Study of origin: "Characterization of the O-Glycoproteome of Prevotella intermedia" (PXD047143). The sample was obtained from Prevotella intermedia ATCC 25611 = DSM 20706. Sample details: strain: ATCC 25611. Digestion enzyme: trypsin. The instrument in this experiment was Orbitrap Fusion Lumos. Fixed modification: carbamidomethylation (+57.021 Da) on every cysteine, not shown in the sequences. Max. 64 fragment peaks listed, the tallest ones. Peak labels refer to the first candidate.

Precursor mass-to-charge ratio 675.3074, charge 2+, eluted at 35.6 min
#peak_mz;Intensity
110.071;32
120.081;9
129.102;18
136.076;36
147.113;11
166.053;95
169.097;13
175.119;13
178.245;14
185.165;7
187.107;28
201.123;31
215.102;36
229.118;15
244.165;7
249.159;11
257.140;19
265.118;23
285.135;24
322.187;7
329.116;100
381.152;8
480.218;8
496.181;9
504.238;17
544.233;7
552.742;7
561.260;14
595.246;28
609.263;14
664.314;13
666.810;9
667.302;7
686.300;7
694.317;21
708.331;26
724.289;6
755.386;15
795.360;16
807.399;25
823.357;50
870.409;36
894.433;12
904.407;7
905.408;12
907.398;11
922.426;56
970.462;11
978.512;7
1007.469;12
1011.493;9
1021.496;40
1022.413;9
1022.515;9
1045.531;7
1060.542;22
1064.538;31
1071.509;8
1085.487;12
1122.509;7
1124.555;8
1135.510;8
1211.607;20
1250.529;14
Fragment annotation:
* 166.053 = y1
* 329.116 = y2
* 664.314 = y5
* 907.398 = y7
* 1135.510 = y9
* 1250.529 = y10
* 215.102 = b2
* 686.300 = b6
* 823.357 = b7
* 922.426 = b8
* 1021.496 = b9
* 265.118 = y2-CH4SO
* 1071.509 = y9-CH4SO
* 904.407 = b8-H2O
* 905.408 = b8-NH3
* 187.107 = a2
* 795.360 = a7
* 894.433 = a8
* 201.123 = DL-CO internal
* 229.118 = DL internal
* 381.152 = NEH internal
* 480.218 = NEHV internal
* 496.181 = DNEH internal
* 110.071 = imm. H
* 136.076 = imm. Y
Ranked matches: {"VDLDNEHVVYM[Oxidation]": "99%"}
Modifications: oxidation on M11 | Molecular formula: C58H88N14O21S | Bond coverage: 8 of 10 | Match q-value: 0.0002 | Source protein: DNA-directed RNA polymerase (rpoB, K4LMZ7) | Cleavage: one end was not made by the enzyme | Residues whose order the peaks leave open: L3-D4, N5-E6